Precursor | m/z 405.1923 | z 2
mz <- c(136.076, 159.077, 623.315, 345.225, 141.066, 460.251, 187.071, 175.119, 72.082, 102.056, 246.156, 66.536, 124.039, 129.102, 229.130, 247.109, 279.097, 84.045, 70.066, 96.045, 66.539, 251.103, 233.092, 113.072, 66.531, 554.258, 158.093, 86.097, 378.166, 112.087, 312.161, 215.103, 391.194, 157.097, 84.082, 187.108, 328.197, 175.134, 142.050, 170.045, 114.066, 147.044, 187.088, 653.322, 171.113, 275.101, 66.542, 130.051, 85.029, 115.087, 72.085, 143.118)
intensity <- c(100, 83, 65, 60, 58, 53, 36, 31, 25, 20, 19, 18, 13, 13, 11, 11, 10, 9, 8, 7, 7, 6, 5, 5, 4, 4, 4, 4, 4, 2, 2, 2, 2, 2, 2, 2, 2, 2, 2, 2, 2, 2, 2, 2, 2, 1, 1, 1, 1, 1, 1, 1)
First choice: GEYDVAR
Posterior probability: 99%
PTMs: none
Calculated mass: 808.3715 Da
Mass error: -1.8 ppm
Bond coverage: 5 of 6
Order not fixed by the main ion series: G1-E2
Fragment assignments:
* 72.082 = immonium V
* 84.045 = immonium E-H2O
* 102.056 = immonium E
* 112.087 = immonium R-NH3
* 136.076 = immonium Y
* 143.118 = int VA-CO
* 158.093 = y1-NH3
* 159.077 = a2
* 171.113 = int VA
* 175.119 = y1
* 187.071 = b2
* 187.108 = int DV-CO
* 215.103 = int DV
* 229.130 = y2-NH3
* 246.156 = y2
* 251.103 = int YD-CO
* 279.097 = int YD
* 312.161 = y5 2+
* 328.197 = y3-NH3
* 345.225 = y3
* 378.166 = int YDV
* 460.251 = y4
* 623.315 = y5

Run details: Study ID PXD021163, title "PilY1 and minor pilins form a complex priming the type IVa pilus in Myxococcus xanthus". Source species: Myxococcus xanthus DK 1622. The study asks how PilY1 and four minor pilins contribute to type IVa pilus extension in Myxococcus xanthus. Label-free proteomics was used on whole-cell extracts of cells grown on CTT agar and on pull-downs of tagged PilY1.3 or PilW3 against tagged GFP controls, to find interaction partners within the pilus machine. The sample: strain: DK1622 derivative. The proteins underwent trypsin digestion. What were the spectra measured on? Q Exactive.